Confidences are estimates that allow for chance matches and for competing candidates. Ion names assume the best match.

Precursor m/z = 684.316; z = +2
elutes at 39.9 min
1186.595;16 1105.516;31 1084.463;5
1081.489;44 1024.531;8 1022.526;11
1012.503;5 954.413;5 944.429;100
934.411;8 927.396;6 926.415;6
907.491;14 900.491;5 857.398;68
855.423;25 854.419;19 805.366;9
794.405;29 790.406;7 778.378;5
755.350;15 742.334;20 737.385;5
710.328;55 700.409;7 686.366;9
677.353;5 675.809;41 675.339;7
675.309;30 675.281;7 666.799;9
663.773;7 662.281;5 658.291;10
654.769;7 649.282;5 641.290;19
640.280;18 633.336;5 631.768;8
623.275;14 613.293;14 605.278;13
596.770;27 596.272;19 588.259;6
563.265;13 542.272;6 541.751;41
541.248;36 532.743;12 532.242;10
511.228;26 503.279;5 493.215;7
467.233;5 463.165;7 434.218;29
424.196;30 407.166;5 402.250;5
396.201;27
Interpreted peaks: 396.201: a4, 407.166: b4-17, 424.196: b4, 434.218: y3, 493.215: b5-18, 511.228: b5, 532.242: y8-18(2+), 532.743: y8-17(2+), 541.248: y8(2+), 541.751: y8(2+) 13C, 563.265: y4, 588.259: b10-18(2+), 596.272: y9-18(2+), 596.770: y9-17(2+), 605.278: y9(2+), 640.280: b6-18, 658.291: b6, 675.309: precursor-18(2+), 675.809: precursor-17(2+), 710.328: y5, 805.366: b7, 857.398: y6, 926.415: y7-18, 927.396: y7-17, 934.411: b8, 944.429: y7, 1081.489: y8
Peptide: SAQHSFFEVC[+57.0215]R
Match confidence: very strong
Modified residues: carbamidomethylation on C10; Monoisotopic mass: 1366.6088 Da; Explained intensity: 64%; Cleavages seen: 7 of 10; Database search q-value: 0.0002

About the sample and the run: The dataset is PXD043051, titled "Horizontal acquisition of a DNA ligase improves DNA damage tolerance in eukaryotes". Sample from Adineta vaga. Sample conditions: material: whole animal soluble protein extract. Proteins were proteolysed with trypsin. Acquisition was done on timsTOF Pro.